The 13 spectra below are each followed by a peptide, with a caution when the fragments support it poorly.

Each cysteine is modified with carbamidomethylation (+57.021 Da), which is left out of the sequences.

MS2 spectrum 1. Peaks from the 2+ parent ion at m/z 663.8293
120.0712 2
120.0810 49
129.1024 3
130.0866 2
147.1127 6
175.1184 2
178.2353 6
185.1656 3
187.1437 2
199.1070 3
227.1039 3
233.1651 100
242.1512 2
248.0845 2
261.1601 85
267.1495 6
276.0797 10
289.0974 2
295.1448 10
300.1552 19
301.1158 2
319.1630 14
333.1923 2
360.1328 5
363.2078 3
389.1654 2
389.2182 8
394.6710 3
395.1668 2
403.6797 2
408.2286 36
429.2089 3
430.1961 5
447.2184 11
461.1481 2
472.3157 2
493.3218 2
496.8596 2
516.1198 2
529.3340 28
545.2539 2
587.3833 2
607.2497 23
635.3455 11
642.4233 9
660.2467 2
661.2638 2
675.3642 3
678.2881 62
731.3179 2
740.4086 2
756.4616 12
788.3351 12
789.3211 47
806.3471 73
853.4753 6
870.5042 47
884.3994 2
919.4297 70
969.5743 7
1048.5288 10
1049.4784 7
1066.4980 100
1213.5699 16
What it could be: {"LFFIQACQGDK": "high"}
Molecular formula: C60H91N15O17S | Intensity explained: 78%
Assigned peaks:
120.0712 2 none
120.0810 49 imm. F
129.1024 3 y1-18
130.0866 2 y1-17
147.1127 6 y1
175.1184 2 none
178.2353 6 none
185.1656 3 none
187.1437 2 none
199.1070 3 none
227.1039 3 none
233.1651 100 a2
242.1512 2 int. IQ
248.0845 2 none
261.1601 85 b2
267.1495 6 int. FF-28
276.0797 10 none
289.0974 2 int. CQ
295.1448 10 int. FF
300.1552 19 none
301.1158 2 int. QGD
319.1630 14 y3
333.1923 2 none
360.1328 5 int. QAC
363.2078 3 none
389.1654 2 none
389.2182 8 int. FIQ
394.6710 3 y7-18^2+
395.1668 2 y7-17^2+
403.6797 2 y7^2+
408.2286 36 b3
429.2089 3 y4-18
430.1961 5 y4-17
447.2184 11 y4
461.1481 2 int. CQGD
472.3157 2 none
493.3218 2 none
496.8596 2 none
516.1198 2 none
529.3340 28 none
545.2539 2 none
587.3833 2 none
607.2497 23 y5
635.3455 11 none
642.4233 9 none
660.2467 2 none
661.2638 2 y6-17
675.3642 3 none
678.2881 62 y6
731.3179 2 none
740.4086 2 none
756.4616 12 none
788.3351 12 y7-18
789.3211 47 y7-17
806.3471 73 y7
853.4753 6 none
870.5042 47 none
884.3994 2 none
919.4297 70 y8
969.5743 7 none
1048.5288 10 none
1049.4784 7 y9-17
1066.4980 100 y9
1213.5699 16 y10

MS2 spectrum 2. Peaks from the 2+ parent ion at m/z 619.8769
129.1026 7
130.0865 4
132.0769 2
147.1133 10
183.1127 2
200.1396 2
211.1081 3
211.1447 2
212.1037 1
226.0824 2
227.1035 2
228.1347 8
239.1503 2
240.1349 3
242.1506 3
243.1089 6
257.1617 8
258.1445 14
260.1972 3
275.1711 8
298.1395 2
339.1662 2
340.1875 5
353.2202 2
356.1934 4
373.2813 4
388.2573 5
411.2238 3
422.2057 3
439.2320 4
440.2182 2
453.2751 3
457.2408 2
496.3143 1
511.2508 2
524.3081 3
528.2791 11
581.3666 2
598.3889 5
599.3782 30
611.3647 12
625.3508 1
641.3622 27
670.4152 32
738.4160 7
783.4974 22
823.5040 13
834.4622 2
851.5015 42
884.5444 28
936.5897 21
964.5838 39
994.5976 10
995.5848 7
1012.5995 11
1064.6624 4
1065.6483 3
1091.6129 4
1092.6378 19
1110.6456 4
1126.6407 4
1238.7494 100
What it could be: {"RLEEIPLLQK": "high"}
Molecular formula: C56H99N15O16 | Intensity explained: 61%
Assigned peaks:
129.1026 7 y1-18
130.0865 4 y1-17
132.0769 2 none
147.1133 10 y1
183.1127 2 none
200.1396 2 none
211.1081 3 none
211.1447 2 none
212.1037 1 none
226.0824 2 none
227.1035 2 none
228.1347 8 none
239.1503 2 none
240.1349 3 none
242.1506 3 none
243.1089 6 none
257.1617 8 y2-18
258.1445 14 y2-17
260.1972 3 none
275.1711 8 y2
298.1395 2 none
339.1662 2 none
340.1875 5 int. EIP
353.2202 2 none
356.1934 4 none
373.2813 4 none
388.2573 5 y3
411.2238 3 none
422.2057 3 none
439.2320 4 none
440.2182 2 none
453.2751 3 int. EIPL
457.2408 2 none
496.3143 1 none
511.2508 2 b4-17
524.3081 3 none
528.2791 11 b4
581.3666 2 y5-17
598.3889 5 y5
599.3782 30 none
611.3647 12 precursor-17^2+
625.3508 1 none
641.3622 27 b5
670.4152 32 none
738.4160 7 b6
783.4974 22 none
823.5040 13 a7
834.4622 2 none
851.5015 42 b7
884.5444 28 none
936.5897 21 a8
964.5838 39 b8
994.5976 10 none
995.5848 7 none
1012.5995 11 none
1064.6624 4 none
1065.6483 3 none
1091.6129 4 none
1092.6378 19 b9
1110.6456 4 none
1126.6407 4 none
1238.7494 100 precursor

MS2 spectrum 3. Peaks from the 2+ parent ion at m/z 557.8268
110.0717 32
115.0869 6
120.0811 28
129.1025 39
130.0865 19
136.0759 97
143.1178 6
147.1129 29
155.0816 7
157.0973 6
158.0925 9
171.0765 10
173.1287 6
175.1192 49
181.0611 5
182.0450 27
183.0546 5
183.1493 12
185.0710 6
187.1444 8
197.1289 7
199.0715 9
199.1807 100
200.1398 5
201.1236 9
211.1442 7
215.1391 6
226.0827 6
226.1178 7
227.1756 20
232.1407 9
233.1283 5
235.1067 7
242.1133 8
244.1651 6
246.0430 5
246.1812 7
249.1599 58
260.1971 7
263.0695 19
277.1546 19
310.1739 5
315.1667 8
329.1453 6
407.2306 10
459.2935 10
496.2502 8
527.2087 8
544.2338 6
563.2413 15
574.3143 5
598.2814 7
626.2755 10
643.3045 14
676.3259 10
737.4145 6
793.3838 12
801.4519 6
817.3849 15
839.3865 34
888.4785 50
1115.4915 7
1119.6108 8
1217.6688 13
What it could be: {"IISGGIDNVVK": "high"}
Molecular formula: C49H87N13O16 | Intensity explained: 30%
Assigned peaks:
110.0717 32 none
115.0869 6 none
120.0811 28 none
129.1025 39 y1-18
130.0865 19 y1-17
136.0759 97 none
143.1178 6 none
147.1129 29 y1
155.0816 7 none
157.0973 6 none
158.0925 9 none
171.0765 10 none
173.1287 6 none
175.1192 49 none
181.0611 5 none
182.0450 27 none
183.0546 5 none
183.1493 12 none
185.0710 6 none
187.1444 8 none
197.1289 7 none
199.0715 9 none
199.1807 100 a2
200.1398 5 none
201.1236 9 none
211.1442 7 none
215.1391 6 none
226.0827 6 none
226.1178 7 none
227.1756 20 b2
232.1407 9 none
233.1283 5 none
235.1067 7 none
242.1133 8 none
244.1651 6 none
246.0430 5 none
246.1812 7 y2
249.1599 58 none
260.1971 7 none
263.0695 19 none
277.1546 19 none
310.1739 5 none
315.1667 8 int. ISGG
329.1453 6 int. DNV
407.2306 10 none
459.2935 10 y4
496.2502 8 none
527.2087 8 none
544.2338 6 none
563.2413 15 none
574.3143 5 y5
598.2814 7 none
626.2755 10 none
643.3045 14 none
676.3259 10 none
737.4145 6 none
793.3838 12 none
801.4519 6 y8
817.3849 15 none
839.3865 34 none
888.4785 50 y9
1115.4915 7 none
1119.6108 8 none
1217.6688 13 none

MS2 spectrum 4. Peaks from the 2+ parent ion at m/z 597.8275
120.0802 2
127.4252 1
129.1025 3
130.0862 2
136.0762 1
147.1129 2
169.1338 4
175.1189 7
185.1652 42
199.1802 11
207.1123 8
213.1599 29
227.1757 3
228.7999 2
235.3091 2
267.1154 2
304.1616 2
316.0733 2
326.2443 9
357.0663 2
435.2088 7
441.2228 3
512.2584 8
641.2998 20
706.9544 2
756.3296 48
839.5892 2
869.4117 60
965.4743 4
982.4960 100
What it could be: {"VILLDEAHER": "high"}
Molecular formula: C52H87N15O17 | Intensity explained: 90%
Assigned peaks:
120.0802 2 none
127.4252 1 none
129.1025 3 none
130.0862 2 none
136.0762 1 none
147.1129 2 none
169.1338 4 none
175.1189 7 y1
185.1652 42 a2
199.1802 11 int. IL-28
207.1123 8 none
213.1599 29 b2
227.1757 3 int. IL
228.7999 2 none
235.3091 2 none
267.1154 2 none
304.1616 2 y2
316.0733 2 none
326.2443 9 b3
357.0663 2 none
435.2088 7 y7^2+
441.2228 3 y3
512.2584 8 y4
641.2998 20 y5
706.9544 2 none
756.3296 48 y6
839.5892 2 none
869.4117 60 y7
965.4743 4 y8-17
982.4960 100 y8

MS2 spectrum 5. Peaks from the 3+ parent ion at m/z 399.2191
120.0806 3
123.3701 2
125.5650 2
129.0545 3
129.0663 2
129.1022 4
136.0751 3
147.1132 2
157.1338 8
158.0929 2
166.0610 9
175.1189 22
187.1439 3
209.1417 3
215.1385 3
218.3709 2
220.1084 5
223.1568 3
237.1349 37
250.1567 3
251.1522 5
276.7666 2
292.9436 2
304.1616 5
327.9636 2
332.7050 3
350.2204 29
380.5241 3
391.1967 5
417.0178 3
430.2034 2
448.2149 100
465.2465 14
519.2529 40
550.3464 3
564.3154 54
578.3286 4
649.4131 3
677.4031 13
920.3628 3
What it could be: {"VHLVDLAGSER": "high"}
Molecular formula: C51H86N16O17 | Intensity explained: 81%
Assigned peaks:
120.0806 3 none
123.3701 2 none
125.5650 2 none
129.0545 3 none
129.0663 2 int. AG
129.1022 4 none
136.0751 3 none
147.1132 2 none
157.1338 8 none
158.0929 2 y1-17
166.0610 9 none
175.1189 22 y1
187.1439 3 none
209.1417 3 a2
215.1385 3 none
218.3709 2 none
220.1084 5 none
223.1568 3 int. HL-28
237.1349 37 b2
250.1567 3 none
251.1522 5 int. HL
276.7666 2 none
292.9436 2 none
304.1616 5 y2
327.9636 2 none
332.7050 3 none
350.2204 29 b3
380.5241 3 none
391.1967 5 y3
417.0178 3 none
430.2034 2 y4-18
448.2149 100 y4
465.2465 14 int. HLVD
519.2529 40 y5
550.3464 3 none
564.3154 54 b5
578.3286 4 none
649.4131 3 none
677.4031 13 b6
920.3628 3 none

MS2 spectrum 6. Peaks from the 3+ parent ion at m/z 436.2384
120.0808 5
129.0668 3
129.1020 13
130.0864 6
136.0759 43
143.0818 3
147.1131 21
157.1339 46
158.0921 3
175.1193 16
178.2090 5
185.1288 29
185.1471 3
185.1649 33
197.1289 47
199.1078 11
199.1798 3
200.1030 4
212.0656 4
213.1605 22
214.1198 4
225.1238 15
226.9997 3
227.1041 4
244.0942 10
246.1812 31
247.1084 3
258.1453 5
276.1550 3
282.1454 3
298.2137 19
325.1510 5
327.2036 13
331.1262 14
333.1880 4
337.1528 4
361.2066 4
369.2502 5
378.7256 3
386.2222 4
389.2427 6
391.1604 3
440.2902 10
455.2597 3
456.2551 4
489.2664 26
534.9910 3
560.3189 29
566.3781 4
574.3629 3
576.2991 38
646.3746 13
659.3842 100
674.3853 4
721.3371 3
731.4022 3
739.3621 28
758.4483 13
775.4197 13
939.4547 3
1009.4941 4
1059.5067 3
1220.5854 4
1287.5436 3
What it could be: {"ALIAAQYSGADVK": "high"}
Molecular formula: C58H95N15O19 | Intensity explained: 44%
Assigned peaks:
120.0808 5 none
129.0668 3 none
129.1020 13 y1-18
130.0864 6 y1-17
136.0759 43 imm. Y
143.0818 3 none
147.1131 21 y1
157.1339 46 a2
158.0921 3 none
175.1193 16 none
178.2090 5 none
185.1288 29 b2
185.1471 3 none
185.1649 33 none
197.1289 47 none
199.1078 11 none
199.1798 3 none
200.1030 4 none
212.0656 4 none
213.1605 22 none
214.1198 4 none
225.1238 15 none
226.9997 3 none
227.1041 4 none
244.0942 10 int. GAD
246.1812 31 y2
247.1084 3 none
258.1453 5 none
276.1550 3 none
282.1454 3 none
298.2137 19 b3
325.1510 5 none
327.2036 13 none
331.1262 14 int. SGAD
333.1880 4 none
337.1528 4 none
361.2066 4 y3
369.2502 5 b4
378.7256 3 none
386.2222 4 none
389.2427 6 none
391.1604 3 none
440.2902 10 b5
455.2597 3 none
456.2551 4 none
489.2664 26 y5
534.9910 3 none
560.3189 29 none
566.3781 4 none
574.3629 3 none
576.2991 38 y6
646.3746 13 none
659.3842 100 none
674.3853 4 none
721.3371 3 none
731.4022 3 b7
739.3621 28 y7
758.4483 13 none
775.4197 13 none
939.4547 3 none
1009.4941 4 y10
1059.5067 3 none
1220.5854 4 none
1287.5436 3 none

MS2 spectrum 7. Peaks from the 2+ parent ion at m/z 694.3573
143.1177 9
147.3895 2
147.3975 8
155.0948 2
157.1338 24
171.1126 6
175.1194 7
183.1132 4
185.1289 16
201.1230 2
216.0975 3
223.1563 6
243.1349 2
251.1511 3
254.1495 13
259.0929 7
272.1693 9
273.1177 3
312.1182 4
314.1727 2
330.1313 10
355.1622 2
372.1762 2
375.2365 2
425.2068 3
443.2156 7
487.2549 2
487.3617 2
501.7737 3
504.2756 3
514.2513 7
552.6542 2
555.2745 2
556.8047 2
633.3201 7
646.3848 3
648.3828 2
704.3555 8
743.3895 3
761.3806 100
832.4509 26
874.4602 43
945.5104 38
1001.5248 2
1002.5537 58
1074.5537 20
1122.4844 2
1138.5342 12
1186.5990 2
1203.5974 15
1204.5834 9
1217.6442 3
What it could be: {"ALEEAIGAEELSR": "high"}
Molecular formula: C58H98N16O23 | Intensity explained: 65% | Source protein: Xylulose kinase (LOC113493419, A0A7E5VFX5)
Assigned peaks:
143.1177 9 int. IG-28
147.3895 2 none
147.3975 8 none
155.0948 2 none
157.1338 24 a2
171.1126 6 int. IG
175.1194 7 y1
183.1132 4 int. LS-18
185.1289 16 b2
201.1230 2 int. LS
216.0975 3 none
223.1563 6 none
243.1349 2 int. LE
251.1511 3 none
254.1495 13 none
259.0929 7 int. EE
272.1693 9 none
273.1177 3 none
312.1182 4 int. EEA-18
314.1727 2 b3
330.1313 10 int. EEA
355.1622 2 none
372.1762 2 int. LEE
375.2365 2 y3
425.2068 3 b4-18
443.2156 7 b4
487.2549 2 y4-17
487.3617 2 none
501.7737 3 none
504.2756 3 y4
514.2513 7 b5
552.6542 2 none
555.2745 2 none
556.8047 2 none
633.3201 7 y5
646.3848 3 none
648.3828 2 none
704.3555 8 y6
743.3895 3 none
761.3806 100 y7
832.4509 26 none
874.4602 43 y8
945.5104 38 y9
1001.5248 2 none
1002.5537 58 none
1074.5537 20 y10
1122.4844 2 none
1138.5342 12 none
1186.5990 2 none
1203.5974 15 y11
1204.5834 9 none
1217.6442 3 none

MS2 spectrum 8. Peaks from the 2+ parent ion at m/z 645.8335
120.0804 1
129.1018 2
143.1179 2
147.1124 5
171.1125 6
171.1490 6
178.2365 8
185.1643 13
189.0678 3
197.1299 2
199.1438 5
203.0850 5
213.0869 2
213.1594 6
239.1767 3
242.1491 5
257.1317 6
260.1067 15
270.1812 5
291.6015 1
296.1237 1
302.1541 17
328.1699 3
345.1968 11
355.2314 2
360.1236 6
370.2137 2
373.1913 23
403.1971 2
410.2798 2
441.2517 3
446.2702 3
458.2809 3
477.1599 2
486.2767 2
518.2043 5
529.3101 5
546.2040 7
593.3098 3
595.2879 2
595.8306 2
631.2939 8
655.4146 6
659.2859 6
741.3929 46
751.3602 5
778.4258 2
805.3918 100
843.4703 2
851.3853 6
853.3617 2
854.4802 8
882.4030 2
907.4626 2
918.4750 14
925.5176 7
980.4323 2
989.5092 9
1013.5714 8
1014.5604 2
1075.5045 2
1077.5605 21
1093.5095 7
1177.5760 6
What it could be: {"LGMAIPDM(ox)WIK": "high"}
Molecular formula: C59H95N13O15S2 | Intensity explained: 66%
Assigned peaks:
120.0804 1 none
129.1018 2 y1-18
143.1179 2 a2
147.1124 5 y1
171.1125 6 b2
171.1490 6 none
178.2365 8 none
185.1643 13 none
189.0678 3 int. GM
197.1299 2 none
199.1438 5 none
203.0850 5 int. MA
213.0869 2 int. PD
213.1594 6 none
239.1767 3 none
242.1491 5 none
257.1317 6 none
260.1067 15 int. GMA
270.1812 5 none
291.6015 1 none
296.1237 1 none
302.1541 17 b3
328.1699 3 none
345.1968 11 a4
355.2314 2 none
360.1236 6 int. PDM(ox)
370.2137 2 none
373.1913 23 b4
403.1971 2 y6^2+
410.2798 2 none
441.2517 3 none
446.2702 3 y3
458.2809 3 a5
477.1599 2 none
486.2767 2 b5
518.2043 5 none
529.3101 5 y4-64
546.2040 7 int. PDM(ox)W
593.3098 3 y4
595.2879 2 none
595.8306 2 none
631.2939 8 none
655.4146 6 none
659.2859 6 int. PDM(ox)WI
741.3929 46 y6-64
751.3602 5 none
778.4258 2 none
805.3918 100 y6
843.4703 2 none
851.3853 6 none
853.3617 2 none
854.4802 8 y7-64
882.4030 2 none
907.4626 2 none
918.4750 14 y7
925.5176 7 y8-64
980.4323 2 none
989.5092 9 y8
1013.5714 8 none
1014.5604 2 none
1075.5045 2 none
1077.5605 21 none
1093.5095 7 none
1177.5760 6 y10

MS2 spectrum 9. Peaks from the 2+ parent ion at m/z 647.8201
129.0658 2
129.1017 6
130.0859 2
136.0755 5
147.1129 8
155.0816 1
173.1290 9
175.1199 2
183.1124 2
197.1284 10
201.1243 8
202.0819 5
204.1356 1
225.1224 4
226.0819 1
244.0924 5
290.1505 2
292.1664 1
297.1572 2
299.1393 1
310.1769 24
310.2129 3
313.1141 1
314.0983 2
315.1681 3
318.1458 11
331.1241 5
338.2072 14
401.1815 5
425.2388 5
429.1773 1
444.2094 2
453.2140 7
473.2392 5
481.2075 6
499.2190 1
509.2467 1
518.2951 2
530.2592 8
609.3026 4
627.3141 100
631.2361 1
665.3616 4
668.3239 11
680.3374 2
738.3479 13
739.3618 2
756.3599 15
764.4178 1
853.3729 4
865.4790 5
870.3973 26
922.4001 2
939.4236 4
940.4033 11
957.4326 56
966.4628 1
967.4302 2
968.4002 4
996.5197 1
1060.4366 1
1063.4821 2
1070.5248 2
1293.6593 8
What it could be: {"(pyro)-QILSNEPGYYK": "high"}
Molecular formula: C60H87N13O19 | Intensity explained: 85% | Source protein: Xaa-Pro aminopeptidase ApepP isoform X1 (LOC113508972, A0A7E5X445)
Assigned peaks:
129.0658 2 none
129.1017 6 y1-18
130.0859 2 y1-17
136.0755 5 imm. Y
147.1129 8 y1
155.0816 1 int. PG
173.1290 9 int. LS-28
175.1199 2 none
183.1124 2 int. LS-18
197.1284 10 a2
201.1243 8 int. LS
202.0819 5 int. SN
204.1356 1 none
225.1224 4 b2
226.0819 1 int. NE-18
244.0924 5 int. NE
290.1505 2 none
292.1664 1 y2-18
297.1572 2 int. LSN-18
299.1393 1 none
310.1769 24 y2
310.2129 3 a3
313.1141 1 int. SNE-18
314.0983 2 none
315.1681 3 int. LSN
318.1458 11 int. PGY
331.1241 5 int. SNE
338.2072 14 b3
401.1815 5 none
425.2388 5 b4
429.1773 1 none
444.2094 2 int. LSNE
453.2140 7 none
473.2392 5 y3
481.2075 6 int. PGYY
499.2190 1 none
509.2467 1 none
518.2951 2 none
530.2592 8 y4
609.3026 4 none
627.3141 100 y5
631.2361 1 none
665.3616 4 none
668.3239 11 b6
680.3374 2 none
738.3479 13 y6-18
739.3618 2 none
756.3599 15 y6
764.4178 1 none
853.3729 4 y7-17
865.4790 5 none
870.3973 26 y7
922.4001 2 none
939.4236 4 y8-18
940.4033 11 y8-17
957.4326 56 y8
966.4628 1 none
967.4302 2 none
968.4002 4 none
996.5197 1 none
1060.4366 1 none
1063.4821 2 none
1070.5248 2 y9
1293.6593 8 none

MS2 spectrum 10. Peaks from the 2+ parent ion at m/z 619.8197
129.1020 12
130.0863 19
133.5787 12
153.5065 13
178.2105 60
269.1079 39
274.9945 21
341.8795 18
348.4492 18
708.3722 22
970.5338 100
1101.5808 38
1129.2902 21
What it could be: {"HMSINDLPVGR": "low"}
Assigned peaks:
129.1020 12 none
130.0863 19 none
133.5787 12 none
153.5065 13 none
178.2105 60 none
269.1079 39 b2
274.9945 21 none
341.8795 18 none
348.4492 18 none
708.3722 22 none
970.5338 100 y9
1101.5808 38 y10
1129.2902 21 none

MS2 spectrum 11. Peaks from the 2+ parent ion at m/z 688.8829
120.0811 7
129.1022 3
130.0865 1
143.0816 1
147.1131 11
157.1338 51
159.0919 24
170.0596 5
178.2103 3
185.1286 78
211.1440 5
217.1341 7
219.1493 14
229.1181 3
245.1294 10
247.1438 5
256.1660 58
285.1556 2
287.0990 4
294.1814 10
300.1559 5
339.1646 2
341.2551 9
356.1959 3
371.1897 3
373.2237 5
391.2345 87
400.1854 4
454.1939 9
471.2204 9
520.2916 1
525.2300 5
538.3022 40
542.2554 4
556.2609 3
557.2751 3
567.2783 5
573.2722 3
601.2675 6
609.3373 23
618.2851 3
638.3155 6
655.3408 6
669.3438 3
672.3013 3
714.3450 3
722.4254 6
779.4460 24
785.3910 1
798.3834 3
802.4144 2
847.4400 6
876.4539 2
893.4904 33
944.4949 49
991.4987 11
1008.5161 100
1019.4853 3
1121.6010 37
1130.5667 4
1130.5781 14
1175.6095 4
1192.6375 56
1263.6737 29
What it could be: {"IAAIDNGLAFPFK": "high"}
Molecular formula: C66H101N15O17 | Intensity explained: 78%
Assigned peaks:
120.0811 7 imm. F
129.1022 3 y1-18
130.0865 1 y1-17
143.0816 1 int. AA
147.1131 11 y1
157.1338 51 a2
159.0919 24 none
170.0596 5 none
178.2103 3 none
185.1286 78 b2
211.1440 5 none
217.1341 7 int. FP-28
219.1493 14 none
229.1181 3 int. ID
245.1294 10 int. FP
247.1438 5 none
256.1660 58 b3
285.1556 2 int. NGL
287.0990 4 int. DNG
294.1814 10 y2
300.1559 5 int. AID
339.1646 2 none
341.2551 9 none
356.1959 3 int. NGLA
371.1897 3 int. AAID
373.2237 5 y3-18
391.2345 87 y3
400.1854 4 int. IDNG
454.1939 9 none
471.2204 9 none
520.2916 1 y4-18
525.2300 5 none
538.3022 40 y4
542.2554 4 none
556.2609 3 none
557.2751 3 none
567.2783 5 none
573.2722 3 none
601.2675 6 none
609.3373 23 y5
618.2851 3 none
638.3155 6 b7-17
655.3408 6 b7
669.3438 3 none
672.3013 3 none
714.3450 3 none
722.4254 6 y6
779.4460 24 y7
785.3910 1 none
798.3834 3 none
802.4144 2 none
847.4400 6 none
876.4539 2 none
893.4904 33 y8
944.4949 49 none
991.4987 11 y9-17
1008.5161 100 y9
1019.4853 3 none
1121.6010 37 y10
1130.5667 4 none
1130.5781 14 none
1175.6095 4 y11-17
1192.6375 56 y11
1263.6737 29 y12

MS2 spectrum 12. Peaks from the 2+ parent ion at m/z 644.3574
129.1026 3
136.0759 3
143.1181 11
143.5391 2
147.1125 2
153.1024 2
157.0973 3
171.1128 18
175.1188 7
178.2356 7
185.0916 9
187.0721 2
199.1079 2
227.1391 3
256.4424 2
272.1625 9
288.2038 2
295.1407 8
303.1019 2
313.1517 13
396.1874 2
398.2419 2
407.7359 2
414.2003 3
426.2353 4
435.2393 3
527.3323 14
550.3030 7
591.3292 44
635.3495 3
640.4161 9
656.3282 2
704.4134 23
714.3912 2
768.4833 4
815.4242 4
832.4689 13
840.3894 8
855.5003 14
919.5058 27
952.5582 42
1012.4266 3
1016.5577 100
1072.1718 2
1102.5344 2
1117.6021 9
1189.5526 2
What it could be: {"GLTPSQIGVM(ox)LR": "high"}
Molecular formula: C55H98N16O17S | Intensity explained: 88% | Source protein: Small ribosomal subunit protein uS15 (RpS13, Q962R6)
Assigned peaks:
129.1026 3 int. GV-28
136.0759 3 none
143.1181 11 a2
143.5391 2 none
147.1125 2 none
153.1024 2 b2-18
157.0973 3 int. GV
171.1128 18 b2
175.1188 7 y1
178.2356 7 none
185.0916 9 int. PS
187.0721 2 none
199.1079 2 int. TP
227.1391 3 none
256.4424 2 none
272.1625 9 b3
288.2038 2 y2
295.1407 8 int. PSQ-18
303.1019 2 none
313.1517 13 int. PSQ
396.1874 2 none
398.2419 2 int. QIGV
407.7359 2 none
414.2003 3 int. TPSQ
426.2353 4 int. PSQI
435.2393 3 y3
527.3323 14 y5-64
550.3030 7 y10-18^2+
591.3292 44 y5
635.3495 3 precursor-18^2+
640.4161 9 y6-64
656.3282 2 none
704.4134 23 y6
714.3912 2 none
768.4833 4 none
815.4242 4 none
832.4689 13 y7
840.3894 8 none
855.5003 14 y8-64
919.5058 27 y8
952.5582 42 y9-64
1012.4266 3 none
1016.5577 100 y9
1072.1718 2 none
1102.5344 2 none
1117.6021 9 y10
1189.5526 2 none

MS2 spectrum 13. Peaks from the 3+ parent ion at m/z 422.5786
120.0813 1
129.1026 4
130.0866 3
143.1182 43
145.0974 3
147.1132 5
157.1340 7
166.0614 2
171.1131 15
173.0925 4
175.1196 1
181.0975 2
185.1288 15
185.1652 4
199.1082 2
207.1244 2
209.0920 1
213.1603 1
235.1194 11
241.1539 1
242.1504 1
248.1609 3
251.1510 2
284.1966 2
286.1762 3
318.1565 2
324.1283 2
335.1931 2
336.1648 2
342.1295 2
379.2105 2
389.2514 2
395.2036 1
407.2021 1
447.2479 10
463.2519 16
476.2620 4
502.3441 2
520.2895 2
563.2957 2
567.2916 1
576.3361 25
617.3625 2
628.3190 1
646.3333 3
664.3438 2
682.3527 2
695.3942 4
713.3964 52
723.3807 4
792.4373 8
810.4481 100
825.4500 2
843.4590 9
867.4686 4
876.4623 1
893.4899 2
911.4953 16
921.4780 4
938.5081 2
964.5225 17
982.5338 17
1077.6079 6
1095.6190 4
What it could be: {"AVIATPHLGASTK": "high"}
Molecular formula: C56H96N16O17 | Intensity explained: 88%
Assigned peaks:
120.0813 1 none
129.1026 4 y1-18
130.0866 3 y1-17
143.1182 43 a2
145.0974 3 int. AT-28
147.1132 5 y1
157.1340 7 int. IA-28
166.0614 2 none
171.1131 15 b2
173.0925 4 int. AT
175.1196 1 none
181.0975 2 int. TP-18
185.1288 15 int. IA
185.1652 4 int. VI-28
199.1082 2 int. TP
207.1244 2 int. PH-28
209.0920 1 none
213.1603 1 int. VI
235.1194 11 int. PH
241.1539 1 none
242.1504 1 int. LGA
248.1609 3 y2
251.1510 2 int. HL
284.1966 2 b3
286.1762 3 int. IAT
318.1565 2 int. TPH-18
324.1283 2 none
335.1931 2 y3
336.1648 2 int. TPH
342.1295 2 none
379.2105 2 int. HLGA
389.2514 2 none
395.2036 1 none
407.2021 1 int. ATPH
447.2479 10 y9-18^2+
463.2519 16 y5
476.2620 4 int. PHLGA
502.3441 2 none
520.2895 2 none
563.2957 2 int. PHLGAS
567.2916 1 none
576.3361 25 y6
617.3625 2 none
628.3190 1 none
646.3333 3 none
664.3438 2 none
682.3527 2 none
695.3942 4 none
713.3964 52 y7
723.3807 4 none
792.4373 8 y8-18
810.4481 100 y8
825.4500 2 none
843.4590 9 none
867.4686 4 none
876.4623 1 none
893.4899 2 y9-18
911.4953 16 y9
921.4780 4 none
938.5081 2 none
964.5225 17 y10-18
982.5338 17 y10
1077.6079 6 y11-18
1095.6190 4 y11

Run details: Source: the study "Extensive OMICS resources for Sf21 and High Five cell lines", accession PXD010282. Species in the dataset: Spodoptera frugiperda and Trichoplusia ni. Enzyme: trypsin. Peaks come from MaxQuant's processed lists, in which most multiply charged fragments are given as 1+.